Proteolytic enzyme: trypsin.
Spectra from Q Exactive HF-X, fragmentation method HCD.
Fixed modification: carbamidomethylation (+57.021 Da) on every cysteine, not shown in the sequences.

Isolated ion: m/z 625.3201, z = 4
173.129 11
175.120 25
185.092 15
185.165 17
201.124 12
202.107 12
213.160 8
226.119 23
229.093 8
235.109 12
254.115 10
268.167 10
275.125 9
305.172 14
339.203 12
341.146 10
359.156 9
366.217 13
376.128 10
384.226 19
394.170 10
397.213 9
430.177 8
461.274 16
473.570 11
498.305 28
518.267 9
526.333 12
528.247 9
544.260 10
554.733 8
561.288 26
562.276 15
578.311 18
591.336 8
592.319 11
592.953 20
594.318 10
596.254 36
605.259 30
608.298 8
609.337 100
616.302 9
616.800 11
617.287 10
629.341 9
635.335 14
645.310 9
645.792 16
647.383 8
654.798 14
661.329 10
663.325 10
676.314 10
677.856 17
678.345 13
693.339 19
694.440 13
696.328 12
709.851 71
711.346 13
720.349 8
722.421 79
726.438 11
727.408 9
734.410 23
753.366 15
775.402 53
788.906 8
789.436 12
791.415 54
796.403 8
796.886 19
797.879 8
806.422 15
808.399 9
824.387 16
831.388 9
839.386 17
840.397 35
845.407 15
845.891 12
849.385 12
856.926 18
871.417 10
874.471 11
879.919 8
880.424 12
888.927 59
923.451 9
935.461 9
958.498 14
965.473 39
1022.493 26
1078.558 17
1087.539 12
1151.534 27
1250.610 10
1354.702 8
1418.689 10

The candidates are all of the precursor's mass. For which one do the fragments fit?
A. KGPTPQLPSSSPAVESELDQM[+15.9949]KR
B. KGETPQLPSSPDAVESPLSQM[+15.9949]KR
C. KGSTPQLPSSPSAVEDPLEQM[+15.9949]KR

KGPTPQLPSSSPAVESELDQM[+15.9949]KR (A). The b and y ion matches total 21 for A, 2 for B and 6 for C.

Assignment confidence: very high
Fragment matches:
175.120 y1+
185.092 internal PS
226.119 internal PQ
268.167 internal PAV
305.172 b6++
339.203 internal PQL
359.156 internal PSSS
366.217 b4-H2O+
384.226 b4+
473.570 y12+++
561.288 y4-NH3+
578.311 y4+
592.953 y16+++
609.337 b6+
616.800 y10-H2O++
617.287 y10-NH3++
629.341 y5-CH4SO+
661.329 y11++
676.314 y5-NH3+
677.856 y12-CH4SO++
693.339 y5+
709.851 y12++
722.421 b7+
753.366 y13++
796.886 y14++
806.422 y6+
808.399 y15-CH4SO++
831.388 y15-H2O++
840.397 y15++
856.926 y16-CH4SO++
879.919 y16-H2O++
880.424 y16-NH3++
888.927 y16++
935.461 y7+
958.498 y8-CH4SO+
1022.493 y8+
1087.539 y9-CH4SO+
1151.534 y9+
1250.610 y10+
1354.702 y12-CH4SO+
1418.689 y12+